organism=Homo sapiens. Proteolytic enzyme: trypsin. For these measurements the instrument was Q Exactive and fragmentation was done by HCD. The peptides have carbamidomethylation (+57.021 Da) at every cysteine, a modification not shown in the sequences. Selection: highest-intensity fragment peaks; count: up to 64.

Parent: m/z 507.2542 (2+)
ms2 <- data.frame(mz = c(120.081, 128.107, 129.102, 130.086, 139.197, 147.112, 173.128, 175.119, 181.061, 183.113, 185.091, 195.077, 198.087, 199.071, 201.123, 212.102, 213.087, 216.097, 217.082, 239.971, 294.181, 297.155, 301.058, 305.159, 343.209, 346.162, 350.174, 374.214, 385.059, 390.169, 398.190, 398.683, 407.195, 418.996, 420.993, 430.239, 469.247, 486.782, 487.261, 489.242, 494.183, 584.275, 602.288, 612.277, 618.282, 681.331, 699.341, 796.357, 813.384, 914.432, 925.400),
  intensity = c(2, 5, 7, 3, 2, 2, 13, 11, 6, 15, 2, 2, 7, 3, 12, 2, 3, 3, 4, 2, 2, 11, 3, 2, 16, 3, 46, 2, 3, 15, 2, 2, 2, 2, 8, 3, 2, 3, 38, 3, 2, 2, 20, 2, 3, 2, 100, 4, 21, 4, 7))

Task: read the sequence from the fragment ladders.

Taking the precursor at m/z 507.2542 with its charge of 2+, we get a neutral mass of 1012.494 Da.

In the y series, reading runs from the C-terminus and begins at water plus a proton (19.018):
y1 175.119: +156.101 = R
y3 343.209: +168.090 = a gap that could be A + P
y4 430.239: +87.030 = S
y5 487.261: +57.022 = G
y6 602.288: +115.027 = D
y7 699.341: +97.053 = P
y8 813.384: +114.043 = N
y9 914.432: +101.048 = T
Last y ion to whole peptide (MH+): 99.07 = V

Partial sequence: VTNPDGS[168.090 Da]R.

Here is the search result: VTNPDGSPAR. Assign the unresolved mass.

The gap of 168.090 is PA, calculated 168.090.
Peptide mass: 1012.494 Da (calculated).

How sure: secure, 99%
Peak labels: 173.128: a2, 175.119: y1, 183.113: b2-H2O, 185.091: int. SP, 198.087: int. TN-H2O, 201.123: b2, 212.102: int. NP, 213.087: int. PD, 216.097: int. TN, 297.155: b3-H2O, 343.209: y3, 350.174: y7^2, 398.190: y8-H2O^2, 398.683: y8-NH3^2, 407.195: y8^2, 430.239: y4, 469.247: y5-H2O, 487.261: y5, 602.288: y6, 681.331: y7-H2O, 699.341: y7, 796.357: y8-NH3, 813.384: y8, 914.432: y9